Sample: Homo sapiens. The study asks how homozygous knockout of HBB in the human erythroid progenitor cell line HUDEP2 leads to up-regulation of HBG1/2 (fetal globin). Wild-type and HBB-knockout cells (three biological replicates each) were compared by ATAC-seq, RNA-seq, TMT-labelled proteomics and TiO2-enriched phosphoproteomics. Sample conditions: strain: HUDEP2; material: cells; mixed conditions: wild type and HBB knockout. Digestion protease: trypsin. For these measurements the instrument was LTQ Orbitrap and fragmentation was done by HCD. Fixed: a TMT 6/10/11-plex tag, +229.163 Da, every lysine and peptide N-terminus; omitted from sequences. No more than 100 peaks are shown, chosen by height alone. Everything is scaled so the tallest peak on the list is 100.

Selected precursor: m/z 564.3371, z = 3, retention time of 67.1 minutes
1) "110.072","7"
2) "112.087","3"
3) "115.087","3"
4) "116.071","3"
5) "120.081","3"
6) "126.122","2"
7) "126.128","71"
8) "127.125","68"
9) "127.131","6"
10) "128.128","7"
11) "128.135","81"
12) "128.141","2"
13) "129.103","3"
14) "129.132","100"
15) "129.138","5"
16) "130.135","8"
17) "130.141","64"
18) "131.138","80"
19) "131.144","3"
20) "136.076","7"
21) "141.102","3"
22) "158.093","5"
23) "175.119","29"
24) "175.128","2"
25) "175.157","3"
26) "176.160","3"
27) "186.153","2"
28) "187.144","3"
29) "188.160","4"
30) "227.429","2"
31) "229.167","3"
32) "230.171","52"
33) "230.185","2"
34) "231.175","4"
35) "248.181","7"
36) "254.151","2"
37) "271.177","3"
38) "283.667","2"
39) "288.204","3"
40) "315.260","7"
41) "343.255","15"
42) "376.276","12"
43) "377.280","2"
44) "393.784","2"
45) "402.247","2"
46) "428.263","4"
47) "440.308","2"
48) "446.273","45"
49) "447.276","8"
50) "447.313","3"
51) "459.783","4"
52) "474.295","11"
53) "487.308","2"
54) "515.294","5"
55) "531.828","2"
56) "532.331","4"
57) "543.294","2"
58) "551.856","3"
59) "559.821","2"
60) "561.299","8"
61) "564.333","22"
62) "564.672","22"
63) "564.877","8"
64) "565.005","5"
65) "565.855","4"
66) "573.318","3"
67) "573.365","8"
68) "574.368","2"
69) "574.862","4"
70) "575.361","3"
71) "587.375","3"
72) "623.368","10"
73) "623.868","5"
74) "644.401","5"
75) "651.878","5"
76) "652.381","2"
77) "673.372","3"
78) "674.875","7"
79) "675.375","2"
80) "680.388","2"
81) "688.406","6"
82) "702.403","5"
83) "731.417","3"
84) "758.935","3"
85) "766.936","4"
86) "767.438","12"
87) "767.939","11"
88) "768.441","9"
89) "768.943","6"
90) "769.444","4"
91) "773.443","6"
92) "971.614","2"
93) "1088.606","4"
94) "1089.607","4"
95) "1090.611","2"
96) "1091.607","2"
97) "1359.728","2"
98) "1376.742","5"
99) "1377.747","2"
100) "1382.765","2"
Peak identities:
| m/z | ion |
|---|---|
| 112.087 | immonium R-NH3 |
| 126.122 | reporter ion |
| 126.128 | reporter ion |
| 127.125 | reporter ion |
| 127.131 | reporter ion |
| 128.128 | reporter ion |
| 128.135 | reporter ion |
| 128.141 | reporter ion |
| 129.132 | reporter ion |
| 129.138 | reporter ion |
| 130.135 | reporter ion |
| 130.141 | reporter ion |
| 131.138 | reporter ion |
| 131.144 | reporter ion |
| 158.093 | y1-NH3 |
| 175.119 | y1 |
| 230.171 | cleaved tag |
| 231.175 | cleaved tag isotope |
| 271.177 | y2-NH3 |
| 288.204 | y2 |
| 315.260 | a1 |
| 343.255 | b1 |
| 428.263 | y4-H2O |
| 446.273 | y4 |
| 447.276 | y4 isotope |
| 459.783 | y6²⁺ |
| 474.295 | b2 |
| 487.308 | internal-EK |
| 515.294 | y7-H2O²⁺ |
| 543.294 | y5-H2O |
| 559.821 | y8²⁺ |
| 561.299 | y5 |
| 564.333 | prec³⁺ |
| 564.672 | prec³⁺ isotope |
| 565.005 | prec³⁺ 2nd isotope |
| 573.365 | b3 |
| 574.368 | b3 isotope |
| 623.368 | b7²⁺ |
| 623.868 | b7²⁺ isotope |
| 644.401 | b4 |
| 651.878 | b8²⁺ |
| 652.381 | b8²⁺ isotope |
| 673.372 | internal-AEKN[+0.9840] |
| 674.875 | y10²⁺ |
| 675.375 | y10²⁺ isotope |
| 702.403 | b9²⁺ |
| 773.443 | b5 |
Peptide: LMVAEKN[+0.9840]GTIR (99%)
PTMs: deamidation on N7
Chemical formula: C68[13C]8H133N17[15N]2O21S
Monoisotopic mass: 1689.9853 Da
Matched intensity: 80%
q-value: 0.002
Protein: Nucleoporin Nup37 (NUP37, Q8NFH4)
Species: Homo sapiens
Order taken from the database: none